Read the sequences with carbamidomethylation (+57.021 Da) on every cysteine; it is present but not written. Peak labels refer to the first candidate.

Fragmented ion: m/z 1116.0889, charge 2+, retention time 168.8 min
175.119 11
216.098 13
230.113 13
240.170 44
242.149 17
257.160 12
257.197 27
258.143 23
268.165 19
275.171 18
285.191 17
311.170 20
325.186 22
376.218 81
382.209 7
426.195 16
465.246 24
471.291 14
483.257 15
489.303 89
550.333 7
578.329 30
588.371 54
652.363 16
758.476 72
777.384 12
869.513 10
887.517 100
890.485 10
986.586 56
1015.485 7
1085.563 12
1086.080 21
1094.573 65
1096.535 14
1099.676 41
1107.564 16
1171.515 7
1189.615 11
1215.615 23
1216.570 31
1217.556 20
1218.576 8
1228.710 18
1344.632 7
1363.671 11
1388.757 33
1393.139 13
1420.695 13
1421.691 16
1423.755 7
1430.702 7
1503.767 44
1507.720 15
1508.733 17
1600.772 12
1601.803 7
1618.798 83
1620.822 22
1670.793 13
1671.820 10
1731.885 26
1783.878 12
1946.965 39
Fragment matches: [(275.171, "y2"), (376.218, "y3"), (489.303, "y4"), (588.371, "y5"), (758.476, "y7"), (887.517, "y8"), (986.586, "y9"), (1099.676, "y10"), (550.333, "y10(2+)"), (1228.710, "y11"), (1388.757, "y12"), (1503.767, "y13"), (1618.798, "y14"), (1731.885, "y15"), (1946.965, "y18"), (285.191, "b2"), (1344.632, "b12"), (257.160, "y2-H2O"), (258.143, "y2-NH3"), (471.291, "y4-H2O"), (869.513, "y8-H2O"), (1600.772, "y14-H2O"), (268.165, "b2-NH3"), (325.186, "b3-NH3"), (382.209, "b4-NH3"), (483.257, "b5-NH3"), (257.197, "a2"), (1107.564, "p-NH3(2+)"), (216.098, "GGT internal"), (230.113, "TQ internal")]
Leading candidate: (+43.01)-KLGGTIDDCELVEGLVLTQK
How sure: 99%
Chemical formula: C95H163N25O34S
Calculated mass: 2230.1515 Da
Error: +5.3 ppm
Share of listed intensity explained: 63%
Cleavages seen: 14 of 19
Protein match: T-complex protein 1 subunit delta (CCT4, P50991)

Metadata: Sample: Homo sapiens. Digested with trypsin. Ion dissociation was performed by HCD.